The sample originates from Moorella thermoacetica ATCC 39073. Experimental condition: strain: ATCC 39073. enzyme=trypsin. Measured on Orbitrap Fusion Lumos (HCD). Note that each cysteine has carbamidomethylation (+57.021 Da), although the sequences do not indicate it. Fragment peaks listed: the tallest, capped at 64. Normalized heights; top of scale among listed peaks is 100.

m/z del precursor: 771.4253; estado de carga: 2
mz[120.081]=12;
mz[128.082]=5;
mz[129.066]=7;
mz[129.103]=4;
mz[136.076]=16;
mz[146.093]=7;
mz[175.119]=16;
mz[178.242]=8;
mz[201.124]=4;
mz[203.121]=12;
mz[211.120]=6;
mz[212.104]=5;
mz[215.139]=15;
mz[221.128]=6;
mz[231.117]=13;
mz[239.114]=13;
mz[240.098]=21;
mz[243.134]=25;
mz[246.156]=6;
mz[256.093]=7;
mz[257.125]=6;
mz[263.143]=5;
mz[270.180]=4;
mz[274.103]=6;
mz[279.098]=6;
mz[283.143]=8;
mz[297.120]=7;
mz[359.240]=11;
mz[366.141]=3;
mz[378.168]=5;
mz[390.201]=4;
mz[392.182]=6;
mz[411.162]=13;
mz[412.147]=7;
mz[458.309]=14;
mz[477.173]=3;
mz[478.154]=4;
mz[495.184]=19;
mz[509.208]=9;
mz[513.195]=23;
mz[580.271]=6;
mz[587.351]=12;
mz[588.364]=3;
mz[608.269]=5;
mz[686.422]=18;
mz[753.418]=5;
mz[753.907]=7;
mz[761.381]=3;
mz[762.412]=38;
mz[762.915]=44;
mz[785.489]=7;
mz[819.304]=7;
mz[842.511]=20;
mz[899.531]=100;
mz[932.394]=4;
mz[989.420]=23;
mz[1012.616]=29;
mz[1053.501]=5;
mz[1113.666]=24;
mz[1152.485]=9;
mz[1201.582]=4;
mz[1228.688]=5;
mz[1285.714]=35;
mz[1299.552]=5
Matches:
  QQGDTLGGVVEVLAR | high
Modified residues: none
Mass error: +9.8 ppm
Intensity explained: 63%
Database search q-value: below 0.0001
Residues the ladder does not order: none
Identified fragments:
mz[120.081]=12 <none>;
mz[128.082]=5 <none>;
mz[129.066]=7 <none>;
mz[129.103]=4 <none>;
mz[136.076]=16 <none>;
mz[146.093]=7 <none>;
mz[175.119]=16 <y1>;
mz[178.242]=8 <none>;
mz[201.124]=4 <none>;
mz[203.121]=12 <none>;
mz[211.120]=6 <none>;
mz[212.104]=5 <none>;
mz[215.139]=15 <int TL>;
mz[221.128]=6 <none>;
mz[231.117]=13 <none>;
mz[239.114]=13 <b2-H2O>;
mz[240.098]=21 <b2-NH3>;
mz[243.134]=25 <none>;
mz[246.156]=6 <y2>;
mz[256.093]=7 <int GDT-H2O>;
mz[257.125]=6 <b2>;
mz[263.143]=5 <none>;
mz[270.180]=4 <none>;
mz[274.103]=6 <int GDT>;
mz[279.098]=6 <none>;
mz[283.143]=8 <none>;
mz[297.120]=7 <b3-NH3>;
mz[359.240]=11 <y3>;
mz[366.141]=3 <none>;
mz[378.168]=5 <none>;
mz[390.201]=4 <none>;
mz[392.182]=6 <none>;
mz[411.162]=13 <b4-H2O>;
mz[412.147]=7 <b4-NH3>;
mz[458.309]=14 <y4>;
mz[477.173]=3 <none>;
mz[478.154]=4 <none>;
mz[495.184]=19 <none>;
mz[509.208]=9 <none>;
mz[513.195]=23 <b5-NH3>;
mz[580.271]=6 <none>;
mz[587.351]=12 <y5>;
mz[588.364]=3 <none>;
mz[608.269]=5 <none>;
mz[686.422]=18 <y6>;
mz[753.418]=5 <none>;
mz[753.907]=7 <none>;
mz[761.381]=3 <none>;
mz[762.412]=38 <precursor-H2O^2+>;
mz[762.915]=44 <precursor-H2O^2+ iso1>;
mz[785.489]=7 <y7>;
mz[819.304]=7 <none>;
mz[842.511]=20 <y8>;
mz[899.531]=100 <y9>;
mz[932.394]=4 <none>;
mz[989.420]=23 <none>;
mz[1012.616]=29 <y10>;
mz[1053.501]=5 <none>;
mz[1113.666]=24 <y11>;
mz[1152.485]=9 <none>;
mz[1201.582]=4 <none>;
mz[1228.688]=5 <y12>;
mz[1285.714]=35 <y13>;
mz[1299.552]=5 <none>